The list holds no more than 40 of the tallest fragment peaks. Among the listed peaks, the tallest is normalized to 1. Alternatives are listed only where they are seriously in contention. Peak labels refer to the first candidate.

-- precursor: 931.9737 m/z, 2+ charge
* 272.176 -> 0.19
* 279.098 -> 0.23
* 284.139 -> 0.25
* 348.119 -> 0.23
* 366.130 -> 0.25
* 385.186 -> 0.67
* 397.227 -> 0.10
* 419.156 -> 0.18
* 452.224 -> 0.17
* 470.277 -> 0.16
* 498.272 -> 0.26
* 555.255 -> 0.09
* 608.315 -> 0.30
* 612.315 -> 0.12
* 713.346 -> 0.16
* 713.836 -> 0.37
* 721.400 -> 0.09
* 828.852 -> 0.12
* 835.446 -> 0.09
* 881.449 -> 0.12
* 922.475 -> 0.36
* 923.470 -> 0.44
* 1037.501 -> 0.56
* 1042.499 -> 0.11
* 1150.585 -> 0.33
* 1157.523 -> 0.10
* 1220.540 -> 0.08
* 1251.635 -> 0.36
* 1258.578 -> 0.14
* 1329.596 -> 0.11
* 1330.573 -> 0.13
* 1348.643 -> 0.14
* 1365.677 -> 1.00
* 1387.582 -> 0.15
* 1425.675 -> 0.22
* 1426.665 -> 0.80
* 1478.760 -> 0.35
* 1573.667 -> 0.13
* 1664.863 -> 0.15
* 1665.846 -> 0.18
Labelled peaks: y3 452.224, y5 608.315, y6 721.400, y7 835.446, y8 922.475, y9 1037.501, y10 1150.585, y11 1251.635, y12 1365.677, y13 1478.760, y15++ 881.449, b3 385.186, b4 498.272, b5 612.315, y12-NH3 1348.643, a4 470.277, int(PW) 284.139, int(PWI) 397.227
Best match: TPWINTIDSNIGVNYR (prob. 0.99)
Precursor error: +0.3 ppm
Cleavages seen: 11 of 15
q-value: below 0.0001
Residues whose order the peaks leave open: P2-W3, G12-V13, N14-R16

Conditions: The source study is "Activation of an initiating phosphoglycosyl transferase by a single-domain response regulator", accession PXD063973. Material from Myxococcus xanthus DK 1622 was analysed. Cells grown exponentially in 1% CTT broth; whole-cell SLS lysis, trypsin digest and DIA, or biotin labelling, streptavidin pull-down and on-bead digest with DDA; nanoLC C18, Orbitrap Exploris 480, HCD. Recorded for this sample: strain: DK1622 background; material: cells. Cleaved with trypsin. The instrument in this experiment was Orbitrap Exploris 480; ions were fragmented by HCD.